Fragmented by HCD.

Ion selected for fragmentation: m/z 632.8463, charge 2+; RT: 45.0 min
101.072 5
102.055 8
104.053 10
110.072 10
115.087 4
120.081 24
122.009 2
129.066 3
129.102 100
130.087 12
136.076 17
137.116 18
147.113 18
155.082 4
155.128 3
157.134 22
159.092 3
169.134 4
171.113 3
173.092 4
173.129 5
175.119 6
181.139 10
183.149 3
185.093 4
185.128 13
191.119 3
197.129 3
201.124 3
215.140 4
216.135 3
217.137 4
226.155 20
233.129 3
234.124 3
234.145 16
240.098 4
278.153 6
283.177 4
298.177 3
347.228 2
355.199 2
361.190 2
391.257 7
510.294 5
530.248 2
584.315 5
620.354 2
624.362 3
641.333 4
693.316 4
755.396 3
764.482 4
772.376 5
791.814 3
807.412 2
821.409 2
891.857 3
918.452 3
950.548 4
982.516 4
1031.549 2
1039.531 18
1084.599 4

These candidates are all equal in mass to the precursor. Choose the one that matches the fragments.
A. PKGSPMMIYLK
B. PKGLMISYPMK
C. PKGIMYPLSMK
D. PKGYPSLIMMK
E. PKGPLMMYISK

E (PKGPLMMYISK).

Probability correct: 0.99
Peak assignments:
* 129.102 = y1-H2O
* 226.155 = b2
* 147.113 = y1
* 1039.531 = y9
* 136.076 = Imm-Y
* 234.145 = y2
* 130.087 = y1-NH3
* 104.053 = Imm-M
* 584.315 = y10²⁺
* 510.294 = y4
* 772.376 = y6
* 283.177 = b3
* 641.333 = y5
* 982.516 = y8
* 918.452 = b8
* 624.362 = b6
* 755.396 = b7
* 216.135 = y2-H2O
* 1031.549 = b9
* 347.228 = y3